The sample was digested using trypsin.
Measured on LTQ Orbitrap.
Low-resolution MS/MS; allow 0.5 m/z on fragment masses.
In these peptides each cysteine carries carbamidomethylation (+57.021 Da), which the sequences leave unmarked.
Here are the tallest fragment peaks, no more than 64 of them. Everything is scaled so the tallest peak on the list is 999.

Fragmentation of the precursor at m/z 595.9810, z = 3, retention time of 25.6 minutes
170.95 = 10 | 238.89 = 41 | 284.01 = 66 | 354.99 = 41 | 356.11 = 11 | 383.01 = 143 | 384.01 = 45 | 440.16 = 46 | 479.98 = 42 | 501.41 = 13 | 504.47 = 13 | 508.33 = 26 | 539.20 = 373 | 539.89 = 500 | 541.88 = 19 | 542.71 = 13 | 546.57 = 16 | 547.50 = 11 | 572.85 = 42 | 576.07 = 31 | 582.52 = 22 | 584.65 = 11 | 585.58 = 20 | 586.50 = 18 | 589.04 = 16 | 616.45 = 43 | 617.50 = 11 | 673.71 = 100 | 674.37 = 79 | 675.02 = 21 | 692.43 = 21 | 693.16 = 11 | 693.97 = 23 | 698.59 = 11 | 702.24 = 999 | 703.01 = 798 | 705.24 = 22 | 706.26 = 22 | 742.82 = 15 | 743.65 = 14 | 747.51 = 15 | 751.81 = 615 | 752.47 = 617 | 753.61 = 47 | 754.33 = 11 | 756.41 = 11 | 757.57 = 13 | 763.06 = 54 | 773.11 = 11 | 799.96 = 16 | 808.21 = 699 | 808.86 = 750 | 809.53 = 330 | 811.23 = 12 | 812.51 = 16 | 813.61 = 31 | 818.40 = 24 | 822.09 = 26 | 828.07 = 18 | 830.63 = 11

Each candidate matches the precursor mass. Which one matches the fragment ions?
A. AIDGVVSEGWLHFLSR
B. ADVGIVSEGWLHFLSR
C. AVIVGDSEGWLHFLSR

Choice C, AVIVGDSEGWLHFLSR.

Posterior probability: 99%
Peak identities: b3 at 284.01 | b4 at 383.01 | b4 M+1 at 384.01 | b5 at 440.16 | y8++ at 508.33 | y14+++ at 539.20 | y9++ at 572.85 | y10++ at 616.45 | y11++ at 673.71 | y12++ at 702.24 | b13++ at 706.26 | y13++ at 751.81 | y14++ at 808.86